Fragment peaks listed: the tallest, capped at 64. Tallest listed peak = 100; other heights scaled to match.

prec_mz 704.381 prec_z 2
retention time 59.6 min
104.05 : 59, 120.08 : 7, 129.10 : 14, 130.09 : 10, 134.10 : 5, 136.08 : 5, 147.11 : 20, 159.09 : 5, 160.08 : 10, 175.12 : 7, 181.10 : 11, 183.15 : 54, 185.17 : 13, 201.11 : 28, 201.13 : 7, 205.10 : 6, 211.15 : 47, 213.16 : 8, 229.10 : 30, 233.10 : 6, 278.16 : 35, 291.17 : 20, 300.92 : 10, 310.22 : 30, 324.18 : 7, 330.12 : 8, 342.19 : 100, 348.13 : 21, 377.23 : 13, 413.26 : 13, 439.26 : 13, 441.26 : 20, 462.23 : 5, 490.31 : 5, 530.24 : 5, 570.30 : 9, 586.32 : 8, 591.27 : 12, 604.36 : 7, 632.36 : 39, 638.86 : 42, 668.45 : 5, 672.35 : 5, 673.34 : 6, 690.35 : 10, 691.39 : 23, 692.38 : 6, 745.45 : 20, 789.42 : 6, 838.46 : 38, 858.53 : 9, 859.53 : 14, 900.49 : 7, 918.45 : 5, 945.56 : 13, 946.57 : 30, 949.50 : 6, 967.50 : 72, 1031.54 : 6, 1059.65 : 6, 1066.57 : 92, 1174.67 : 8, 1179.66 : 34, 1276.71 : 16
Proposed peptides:
* MPIVEFSNLVMK: very high
Modifications: none; Formula: C64H106N14O17S2; Calculated monoisotopic mass: 1406.7302 Da; Precursor neutral mass: 1406.747 Da
Assigned peaks: imm(M) at 104.05, imm(F) at 120.08, y1-H2O at 129.10, y1-NH3 at 130.09, y1 at 147.11, int. PI-CO at 183.15, int. IV-CO at 185.17, a2 at 201.11, int. PI at 211.15, int. IV at 213.16, b2 at 229.10, y2 at 278.16, int. PIV at 310.22, b3-H2O at 324.18, b3 at 342.19, y3 at 377.23, a4 at 413.26, int. PIVE at 439.26, b4 at 441.26, y4 at 490.31, b5 at 570.30, y5 at 604.36, y11++ at 638.86, y6 at 691.39, y7 at 838.46, b8 at 918.45, y8-H2O at 949.50, y8 at 967.50, b9 at 1031.54, y9 at 1066.57, y10 at 1179.66, y11 at 1276.71
Likely also present: MTDLSIIPFGGVR (2+, m/z 703.39): y1 at 175.12, b2 at 233.10, b3 at 348.13, y6 at 632.36, y7 at 745.45, y8 at 858.53, y9 at 945.56

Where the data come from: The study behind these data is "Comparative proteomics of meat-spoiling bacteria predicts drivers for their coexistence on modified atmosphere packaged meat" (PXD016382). The sample: material: bacterial cells; medium: meat simulation medium; time: exponential growth phase. Digestion protease: trypsin. Fragmentation by HCD; spectra measured on Q Exactive HF-X.